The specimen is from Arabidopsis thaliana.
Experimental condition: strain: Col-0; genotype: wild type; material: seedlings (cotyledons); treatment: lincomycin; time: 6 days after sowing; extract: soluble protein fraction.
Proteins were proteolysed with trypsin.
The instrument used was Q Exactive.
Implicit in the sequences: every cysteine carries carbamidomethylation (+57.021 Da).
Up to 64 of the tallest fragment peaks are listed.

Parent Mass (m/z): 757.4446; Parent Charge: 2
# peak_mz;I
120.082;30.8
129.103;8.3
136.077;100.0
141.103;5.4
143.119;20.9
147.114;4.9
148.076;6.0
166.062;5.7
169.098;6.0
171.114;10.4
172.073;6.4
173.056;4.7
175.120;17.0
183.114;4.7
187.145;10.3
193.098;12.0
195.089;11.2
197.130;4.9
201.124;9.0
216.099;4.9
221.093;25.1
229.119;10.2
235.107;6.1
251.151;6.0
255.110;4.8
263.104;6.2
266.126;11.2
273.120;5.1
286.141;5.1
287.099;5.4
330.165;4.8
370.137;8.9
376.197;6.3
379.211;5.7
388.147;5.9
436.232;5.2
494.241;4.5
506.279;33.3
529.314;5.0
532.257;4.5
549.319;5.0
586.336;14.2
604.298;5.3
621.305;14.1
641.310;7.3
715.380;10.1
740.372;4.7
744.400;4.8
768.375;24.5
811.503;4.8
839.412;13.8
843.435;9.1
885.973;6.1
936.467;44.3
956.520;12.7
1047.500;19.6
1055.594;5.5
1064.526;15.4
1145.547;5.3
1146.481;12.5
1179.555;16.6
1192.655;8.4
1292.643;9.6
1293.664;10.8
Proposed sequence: [Formyl]-HPLIDVPNLQVIK
ID confidence: 0.35
Identified fragments: y1 at 147.11, y7 at 811.50, b1 at 166.06, b3 at 376.20, b5 at 604.30, y1-H2O at 129.10